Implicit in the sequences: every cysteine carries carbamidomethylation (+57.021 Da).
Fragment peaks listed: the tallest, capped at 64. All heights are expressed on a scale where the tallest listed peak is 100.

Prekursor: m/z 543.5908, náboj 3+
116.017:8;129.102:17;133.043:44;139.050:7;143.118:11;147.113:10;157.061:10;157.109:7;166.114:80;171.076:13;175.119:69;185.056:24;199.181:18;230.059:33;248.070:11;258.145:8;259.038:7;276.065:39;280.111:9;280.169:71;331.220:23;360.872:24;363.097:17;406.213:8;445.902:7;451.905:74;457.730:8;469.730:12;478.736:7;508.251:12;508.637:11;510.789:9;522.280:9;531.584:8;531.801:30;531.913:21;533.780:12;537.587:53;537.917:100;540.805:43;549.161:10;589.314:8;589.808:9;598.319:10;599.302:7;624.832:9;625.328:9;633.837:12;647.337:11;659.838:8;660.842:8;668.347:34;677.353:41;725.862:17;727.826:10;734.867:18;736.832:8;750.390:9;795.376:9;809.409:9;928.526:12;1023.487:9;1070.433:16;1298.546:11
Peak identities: 133.04 a1, 157.11 y1-H2O, 166.11 y2++, 175.12 y1, 248.07 a2, 276.07 b2, 280.17 y4++, 331.22 y2, 363.10 b3, 406.21 y6++, 451.91 y11+++, 522.28 internal DLRH, 531.80 y8-H2O++, 537.59 prec-H2O+++, 537.92 prec-NH3+++, 540.81 y8++, 549.16 b5, 589.31 y9-H2O++, 589.81 y9-NH3++, 598.32 y9++, 624.83 y10-H2O++, 625.33 y10-NH3++, 633.84 y10++, 668.35 y11-H2O++, 677.35 y11++, 725.86 y12-H2O++, 727.83 b12++, 734.87 y12++, 1070.43 b9, 1298.55 b11
Likeliest peptide: CDSADLRHDIDRR
Confidence: very high
PTMs: only the fixed ones
Elemental formula: C63H105N25O24S
Calculated monoisotopic mass: 1627.7485 Da
Mass error: +1.3 ppm
Matched intensity: 69%
Bonds covered: 9 of 12
Observed mass: 1627.751 Da
Residues whose order the peaks leave open: L6-R7, H8-D9, I10-D11

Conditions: The sample material stems from Homo sapiens. Experimental condition: strain: HEK293T; material: cells; treatment: MAGED2 R446C bait; genotype: MAGED2 R446C. Protein cleavage by trypsin. How were the ions fragmented? By HCD.